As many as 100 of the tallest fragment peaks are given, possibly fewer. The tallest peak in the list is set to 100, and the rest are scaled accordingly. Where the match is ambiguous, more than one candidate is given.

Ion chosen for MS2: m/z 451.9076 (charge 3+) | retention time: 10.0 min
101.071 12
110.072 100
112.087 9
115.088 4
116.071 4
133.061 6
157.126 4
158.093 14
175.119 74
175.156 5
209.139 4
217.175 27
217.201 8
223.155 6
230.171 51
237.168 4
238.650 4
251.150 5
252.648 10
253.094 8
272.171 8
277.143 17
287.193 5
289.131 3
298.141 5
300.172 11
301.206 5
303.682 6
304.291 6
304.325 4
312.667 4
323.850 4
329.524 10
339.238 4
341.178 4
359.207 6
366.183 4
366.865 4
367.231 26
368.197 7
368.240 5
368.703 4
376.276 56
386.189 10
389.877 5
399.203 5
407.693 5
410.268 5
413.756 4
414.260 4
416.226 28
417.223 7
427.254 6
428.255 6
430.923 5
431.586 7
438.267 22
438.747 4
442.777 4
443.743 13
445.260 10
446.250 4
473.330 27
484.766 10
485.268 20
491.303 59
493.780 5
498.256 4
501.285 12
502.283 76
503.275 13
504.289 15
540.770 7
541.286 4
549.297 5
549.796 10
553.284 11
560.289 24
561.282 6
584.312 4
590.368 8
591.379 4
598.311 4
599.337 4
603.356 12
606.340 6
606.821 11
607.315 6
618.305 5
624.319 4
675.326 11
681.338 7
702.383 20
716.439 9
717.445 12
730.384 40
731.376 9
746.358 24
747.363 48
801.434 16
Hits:
1. (+229.16)-ESNLGAHGPSR, firm, 99%
Monoisotopic mass: 1352.7000 Da
Precursor error: +0.7 ppm
Bonds covered: 9 of 10
Peak labels: y1 (175.119), y4 (416.226), y5 (553.284), y5++ (277.143), y6 (624.319), y6++ (312.667), y7 (681.338), y7++ (341.178), b1 (359.207), b2 (446.250), b3 (560.289), b5 (730.384), b6 (801.434), b8++ (498.256), y1-NH3 (158.093), y4-NH3 (399.203), immonium H (110.072), immonium R-NH3 (112.087), tag ion (230.171)

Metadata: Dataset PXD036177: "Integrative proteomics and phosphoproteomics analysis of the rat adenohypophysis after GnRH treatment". organism=Rattus norvegicus. Recorded for this sample: material: adenohypophysis; multiplexed conditions: negative control and GnRH (gonadorelin) treated. Cleaved with trypsin. Acquisition: HCD on Q Exactive HF.